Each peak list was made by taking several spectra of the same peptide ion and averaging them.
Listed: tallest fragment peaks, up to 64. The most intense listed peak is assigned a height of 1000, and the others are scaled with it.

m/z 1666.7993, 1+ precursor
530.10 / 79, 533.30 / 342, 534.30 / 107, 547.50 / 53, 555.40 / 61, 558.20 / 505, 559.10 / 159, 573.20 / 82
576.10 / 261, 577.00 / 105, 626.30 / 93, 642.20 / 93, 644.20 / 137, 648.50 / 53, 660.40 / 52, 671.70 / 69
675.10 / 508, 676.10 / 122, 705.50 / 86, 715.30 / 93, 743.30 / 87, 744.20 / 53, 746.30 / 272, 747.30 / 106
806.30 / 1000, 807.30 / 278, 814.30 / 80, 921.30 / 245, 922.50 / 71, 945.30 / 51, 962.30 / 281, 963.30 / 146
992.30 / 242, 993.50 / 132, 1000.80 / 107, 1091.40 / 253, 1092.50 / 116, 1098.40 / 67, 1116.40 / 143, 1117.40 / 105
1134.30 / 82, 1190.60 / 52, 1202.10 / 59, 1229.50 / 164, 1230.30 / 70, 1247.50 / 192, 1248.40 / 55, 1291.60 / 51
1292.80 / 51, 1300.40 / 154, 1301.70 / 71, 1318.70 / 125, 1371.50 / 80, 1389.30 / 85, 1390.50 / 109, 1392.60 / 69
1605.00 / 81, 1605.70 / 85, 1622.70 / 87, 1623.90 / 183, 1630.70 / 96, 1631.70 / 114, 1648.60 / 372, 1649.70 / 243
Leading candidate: Q(pyro)YTTVVADTGDIAAMK
How sure: 99%
PTMs: cyclisation to pyroglutamate on Q1 | Molecular formula: C72H115N17O26S | Matched intensity: 68% | Protein match: Transaldolase B (talB, P0A870) | Protein positions: 10-25 | Organism: Escherichia coli | Order not fixed by the main ion series: Q1-Y2, T4-V5, G10-D11, A13-K16
Ions assigned:
ion	m/z
y5	533.30
y5 M+1	534.30
b5-H2O	558.20
b5-H2O M+1	559.10
b5	576.10
b5 M+1	577.00
b6	675.10
b6 M+1	676.10
b7	746.30
b7 M+1	747.30
y8	806.30
y8 M+1	807.30
y9	921.30
b9	962.30
b9 M+1	963.30
y10	992.30
y11	1091.40
y11 M+1	1092.50
b11-H2O	1116.40
b11-H2O M+1	1117.40
b11	1134.30
b12-H2O	1229.50
b12-H2O M+1	1230.30
b12	1247.50
b12 M+1	1248.40
y13	1291.60
b13-H2O	1300.40
b14-H2O	1371.50
y14	1392.60
p-H2O	1648.60

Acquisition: The biological source of the sample is Escherichia coli. Ions fragmented via CID. The fragment scans are low resolution (about ±0.5 m/z).